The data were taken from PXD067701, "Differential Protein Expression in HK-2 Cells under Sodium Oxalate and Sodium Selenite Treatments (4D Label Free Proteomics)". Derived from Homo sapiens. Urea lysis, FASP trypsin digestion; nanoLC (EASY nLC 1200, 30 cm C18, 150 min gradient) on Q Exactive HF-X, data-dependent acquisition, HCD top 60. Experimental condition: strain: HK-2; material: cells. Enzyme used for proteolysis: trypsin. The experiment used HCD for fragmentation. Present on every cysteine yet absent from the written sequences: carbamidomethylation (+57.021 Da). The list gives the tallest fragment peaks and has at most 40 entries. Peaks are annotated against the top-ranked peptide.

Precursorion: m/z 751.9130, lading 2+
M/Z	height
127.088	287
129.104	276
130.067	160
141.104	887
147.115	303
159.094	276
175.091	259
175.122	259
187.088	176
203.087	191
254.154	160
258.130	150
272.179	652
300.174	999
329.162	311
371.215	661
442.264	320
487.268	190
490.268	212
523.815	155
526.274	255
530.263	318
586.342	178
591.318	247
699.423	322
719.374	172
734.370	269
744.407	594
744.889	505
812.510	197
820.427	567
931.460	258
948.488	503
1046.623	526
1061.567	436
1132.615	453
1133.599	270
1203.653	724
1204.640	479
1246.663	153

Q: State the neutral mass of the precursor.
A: 1501.811 Da = 2 × (m/z − 1.00728).

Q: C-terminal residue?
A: Lysine (K)

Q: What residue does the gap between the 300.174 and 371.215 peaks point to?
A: The observed gap, 71.041, agrees with the residue mass of alanine (A), 71.037.

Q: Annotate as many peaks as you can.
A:
y1-18: 129.104
y1: 147.115
W immonium: 159.094
a2: 272.179
b2: 300.174
int WAA: 329.162
b3: 371.215
y5: 490.268
y6: 591.318
y7: 719.374
y8: 820.427
y9-17: 931.460
y9: 948.488
y10: 1061.567
y11: 1132.615
y12: 1203.653

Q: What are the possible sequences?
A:
#1 IWAALQTQTSNAAK, probability 99%

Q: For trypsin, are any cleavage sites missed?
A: Zero.

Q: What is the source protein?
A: UDP-glucose:glycoprotein glucosyltransferase 1 (UGGT1, Q9NYU2), residues 814 to 827.

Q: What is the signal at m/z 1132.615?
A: Peak at m/z 1132.615, assigned y11: the last 11 residues (ALQTQTSNAAK), charge 1+.

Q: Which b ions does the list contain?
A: b2 and b3.